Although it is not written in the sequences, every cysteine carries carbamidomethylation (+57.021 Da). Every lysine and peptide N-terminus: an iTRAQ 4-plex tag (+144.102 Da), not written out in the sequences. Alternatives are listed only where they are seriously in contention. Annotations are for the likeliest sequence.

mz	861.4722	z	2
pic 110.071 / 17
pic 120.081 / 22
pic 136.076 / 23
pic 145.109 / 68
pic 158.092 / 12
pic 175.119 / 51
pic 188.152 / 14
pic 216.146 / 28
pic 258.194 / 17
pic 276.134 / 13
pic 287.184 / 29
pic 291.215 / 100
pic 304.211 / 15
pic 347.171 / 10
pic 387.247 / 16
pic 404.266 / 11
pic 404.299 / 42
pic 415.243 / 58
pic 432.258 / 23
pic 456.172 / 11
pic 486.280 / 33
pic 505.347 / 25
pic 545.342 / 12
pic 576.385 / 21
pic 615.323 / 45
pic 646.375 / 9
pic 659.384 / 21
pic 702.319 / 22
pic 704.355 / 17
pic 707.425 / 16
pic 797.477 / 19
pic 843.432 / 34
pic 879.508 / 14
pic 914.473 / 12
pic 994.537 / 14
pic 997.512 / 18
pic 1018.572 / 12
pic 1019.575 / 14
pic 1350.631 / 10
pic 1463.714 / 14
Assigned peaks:
- 145.109: cleaved tag
- 188.152: a1
- 216.146: b1
- 287.184: b2
- 291.215: y1
- 387.247: a3
- 404.299: y2
- 415.243: b3
- 486.280: b4
- 505.347: y3
- 576.385: y4
- 615.323: b5
- 707.425: y5
- 843.432: b7
- 879.508: y7
- 914.473: b8
- 994.537: y8
- 997.512: b9-H2O
Top hit: AAQAELDATMATLK (prob. 99%)
Modified residues: only the fixed ones
Molecular formula: C68[13C]6H128N18[15N]2O24S
Calculated mass: 1720.9273 Da
Mass error: +1.5 ppm
Explained intensity: 61%
Protein match: Dynein, axonemal, heavy chain 6 (Dnah6, E9Q0B6)
Protein positions: 2902-2915
Protein's organism: Mus musculus
Precursor neutral mass: 1720.930 Da
Order taken from the database: none

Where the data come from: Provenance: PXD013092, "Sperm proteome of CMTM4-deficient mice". Species sampled: Mus musculus. Cmtm4 knockout mice made by CRISPR-Cas9 show male infertility. Sperm proteins from pooled knockout and wild-type mice were compared by iTRAQ-labelled quantitative proteomics. Conditions of this sample: material: sperm; itraq mix: Cmtm4 knockout and wild type. Digestion of the proteins employed trypsin. Tandem mass spectra were obtained on Q Exactive.